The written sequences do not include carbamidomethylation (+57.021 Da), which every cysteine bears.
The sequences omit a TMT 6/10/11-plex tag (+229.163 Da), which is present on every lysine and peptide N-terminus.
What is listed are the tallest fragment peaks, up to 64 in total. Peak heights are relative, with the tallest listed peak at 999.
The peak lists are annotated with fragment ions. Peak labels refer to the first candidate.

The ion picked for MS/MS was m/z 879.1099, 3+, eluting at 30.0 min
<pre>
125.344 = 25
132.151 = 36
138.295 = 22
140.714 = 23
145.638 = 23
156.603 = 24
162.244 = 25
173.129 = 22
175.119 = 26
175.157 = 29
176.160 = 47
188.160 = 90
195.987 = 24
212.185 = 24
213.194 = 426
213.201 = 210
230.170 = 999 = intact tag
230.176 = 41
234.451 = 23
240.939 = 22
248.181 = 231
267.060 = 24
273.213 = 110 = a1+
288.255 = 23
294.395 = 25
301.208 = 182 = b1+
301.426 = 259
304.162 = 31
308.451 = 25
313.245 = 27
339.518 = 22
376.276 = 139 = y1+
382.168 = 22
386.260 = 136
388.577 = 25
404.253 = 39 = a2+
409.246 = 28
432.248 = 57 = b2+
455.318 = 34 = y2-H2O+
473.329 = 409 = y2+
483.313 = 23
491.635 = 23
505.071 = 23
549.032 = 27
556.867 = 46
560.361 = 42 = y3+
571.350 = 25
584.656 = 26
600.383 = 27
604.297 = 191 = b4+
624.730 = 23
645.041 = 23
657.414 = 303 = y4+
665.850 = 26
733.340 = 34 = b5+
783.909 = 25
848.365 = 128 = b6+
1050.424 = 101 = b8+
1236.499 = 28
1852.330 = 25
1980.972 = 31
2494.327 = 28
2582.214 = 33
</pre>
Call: AMGDEDSDESGGGSPKPSPK
How sure: 99%
Could also be: none close
Theoretical neutral mass: 2634.3052 Da; Precursor mass error: +1.0 ppm; Bonds covered: 10 of 19; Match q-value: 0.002; Source protein: Disks large-associated protein 4 (Dlgap4, B1AZP2); Residues the ladder does not order: G3-D4, S7-D8, E9-K16

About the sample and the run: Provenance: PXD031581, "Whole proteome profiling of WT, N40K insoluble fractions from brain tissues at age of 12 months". Biological source: Mus musculus. The protease used was trypsin. Fragmentation: HCD; instrument: Q Exactive HF.